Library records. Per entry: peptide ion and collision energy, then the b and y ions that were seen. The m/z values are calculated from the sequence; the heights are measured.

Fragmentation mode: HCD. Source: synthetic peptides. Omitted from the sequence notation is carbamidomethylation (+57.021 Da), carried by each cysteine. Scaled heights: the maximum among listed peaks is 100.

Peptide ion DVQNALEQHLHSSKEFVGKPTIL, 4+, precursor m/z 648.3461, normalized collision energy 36
{132.102, 47} (y1)
{215.103, 100} (b2)
{245.186, 40} (y2)
{343.161, 33} (b3)
{443.286, 93} (y4)
{457.204, 13} (b4)
{528.241, 20} (b5)
{628.403, 47} (y6)
{650.686, 7} (y17^3)
{653.374, 7} (y12^2)
{688.381, 20} (y18^3)
{712.060, 13} (y19^3)
{721.904, 20} (y13^2)
{727.471, 20} (y7)
{750.074, 13} (y20^3)
{778.446, 13} (y14^2)
{846.975, 13} (y15^2)
{874.540, 13} (y8)
{911.005, 7} (y16^2)
{975.526, 13} (y17^2)
{1003.582, 7} (y9)

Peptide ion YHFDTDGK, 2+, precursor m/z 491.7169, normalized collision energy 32
{147.113, 9} (y1)
{204.134, 71} (y2)
{301.130, 100} (b2)
{319.161, 9} (y3)
{410.185, 75} (y7^2)
{420.209, 25} (y4)
{448.198, 13} (b3)
{535.236, 16} (y5)
{563.225, 5} (b4)
{682.304, 74} (y6)
{779.299, 8} (b6)
{819.363, 6} (y7)
{836.321, 1} (b7)

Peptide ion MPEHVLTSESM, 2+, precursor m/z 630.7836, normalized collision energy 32
{150.058, 88} (y1)
{229.101, 1} (b2)
{237.090, 100} (y2)
{354.181, 2} (b6^2)
{358.143, 2} (b3)
{366.133, 2} (y3)
{404.705, 4} (b7^2)
{448.221, 2} (b8^2)
{453.165, 1} (y4)
{495.202, 23} (b4)
{512.742, 3} (b9^2)
{554.213, 2} (y5)
{556.258, 5} (b10^2)
{594.270, 50} (b5)
{707.354, 34} (b6)
{808.402, 20} (b7)
{895.434, 10} (b8)
{1024.477, 19} (b9)
{1111.509, 9} (b10)
{1129.519, 3} (y10)

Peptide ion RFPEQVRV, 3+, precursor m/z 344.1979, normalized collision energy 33
{118.086, 14} (y1)
{274.187, 30} (y2)
{304.177, 100} (b2)
{373.256, 22} (y3)
{401.230, 5} (b3)
{501.314, 20} (y4)
{530.272, 10} (b4)
{630.357, 4} (y5)

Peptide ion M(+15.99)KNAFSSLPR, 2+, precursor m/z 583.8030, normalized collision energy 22
{175.119, 4} (y1)
{272.172, 34} (y2)
{276.138, 71} (b2)
{385.256, 7} (y3)
{390.181, 25} (b3)
{461.218, 23} (b4)
{472.288, 13} (y4)
{510.285, 5} (y9^2)
{559.320, 45} (y5)
{608.286, 20} (b5)
{695.318, 4} (b6)
{706.388, 42} (y6)
{777.425, 44} (y7)
{782.350, 2} (b7)
{891.468, 100} (y8)
{895.434, 14} (b8)
{1019.563, 5} (y9)

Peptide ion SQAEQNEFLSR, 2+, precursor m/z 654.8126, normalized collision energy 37
{175.119, 20} (y1)
{216.098, 100} (b2)
{262.151, 27} (y2)
{287.135, 26} (b3)
{375.235, 19} (y3)
{416.178, 3} (b4)
{522.303, 34} (y4)
{651.346, 17} (y5)
{765.389, 36} (y6)
{893.448, 39} (y7)
{1022.490, 37} (y8)
{1093.527, 82} (y9)

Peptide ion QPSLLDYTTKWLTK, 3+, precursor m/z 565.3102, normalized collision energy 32
{147.113, 34} (y1)
{226.119, 4} (b2)
{248.160, 31} (y2)
{338.213, 4} (y5^2)
{361.245, 12} (y3)
{388.737, 9} (y6^2)
{439.261, 18} (y7^2)
{520.792, 57} (y8^2)
{547.324, 33} (y4)
{578.306, 66} (y9^2)
{634.848, 100} (y10^2)
{654.346, 2} (b6)
{675.419, 17} (y5)
{691.390, 19} (y11^2)
{734.906, 38} (y12^2)
{774.409, 4} (b13^2)
{776.466, 38} (y6)
{783.432, 3} (y13^2)
{877.514, 35} (y7)
{1040.578, 14} (y8)
{1155.604, 17} (y9)
{1268.688, 5} (y10)

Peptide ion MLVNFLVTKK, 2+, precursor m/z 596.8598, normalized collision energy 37
{147.113, 16} (y1)
{245.132, 100} (b2)
{275.208, 18} (y2)
{344.200, 9} (b3)
{368.242, 1} (y6^2)
{376.255, 48} (y3)
{425.263, 3} (y7^2)
{458.243, 4} (b4)
{474.797, 5} (y8^2)
{475.324, 26} (y4)
{531.340, 3} (y9^2)
{588.408, 24} (y5)
{605.312, 4} (b5)
{718.396, 1} (b6)
{735.476, 27} (y6)
{849.519, 56} (y7)
{948.588, 52} (y8)
{1061.672, 11} (y9)

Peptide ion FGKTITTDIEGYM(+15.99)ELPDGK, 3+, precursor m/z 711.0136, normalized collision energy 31
{147.113, 6} (y1)
{204.134, 33} (y2)
{205.097, 3} (b2)
{319.161, 10} (y3)
{333.192, 6} (b3)
{403.192, 5} (y7^2)
{416.214, 100} (y4)
{432.727, 15} (b8^2)
{434.240, 7} (b4)
{484.723, 7} (y8^2)
{529.298, 20} (y5)
{547.324, 13} (b5)
{648.372, 6} (b6)
{658.341, 20} (y6)
{737.350, 3} (b13^2)
{805.376, 21} (y7)
{864.446, 43} (b8)
{968.439, 5} (y8)
{977.530, 8} (b9)
{1025.461, 24} (y9)
{1106.573, 4} (b10)
{1154.503, 11} (y10)
{1163.594, 6} (b11)

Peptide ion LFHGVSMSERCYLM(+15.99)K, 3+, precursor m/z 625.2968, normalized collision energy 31
{147.113, 34} (y1)
{261.160, 12} (b2)
{294.148, 32} (y2)
{398.219, 54} (b3)
{407.232, 6} (y3)
{443.717, 2} (y6^2)
{455.240, 10} (b4)
{551.755, 4} (y8^2)
{554.309, 6} (b5)
{617.275, 6} (y9^2)
{641.341, 4} (b6)
{652.797, 10} (b11^2)
{660.791, 54} (y10^2)
{710.325, 12} (y11^2)
{730.326, 8} (y5)
{734.329, 34} (b12^2)
{738.836, 100} (y12^2)
{790.871, 12} (b13^2)
{807.365, 52} (y13^2)
{864.389, 4} (b14^2)
{880.899, 4} (y14^2)
{886.427, 2} (y6)
{1102.502, 4} (y8)
{1233.542, 2} (y9)
{1320.574, 6} (y10)

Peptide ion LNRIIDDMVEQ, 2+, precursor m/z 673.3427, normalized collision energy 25
{147.076, 51} (y1)
{276.119, 30} (y2)
{375.187, 6} (y3)
{384.235, 2} (b3)
{420.732, 3} (b7^2)
{486.253, 13} (b8^2)
{497.319, 3} (b4)
{506.228, 2} (y4)
{535.787, 5} (b9^2)
{600.308, 5} (b10^2)
{610.404, 11} (b5)
{725.430, 9} (b6)
{736.282, 2} (y6)
{840.457, 15} (b7)
{971.498, 48} (b8)
{1070.566, 100} (b9)
{1199.609, 67} (b10)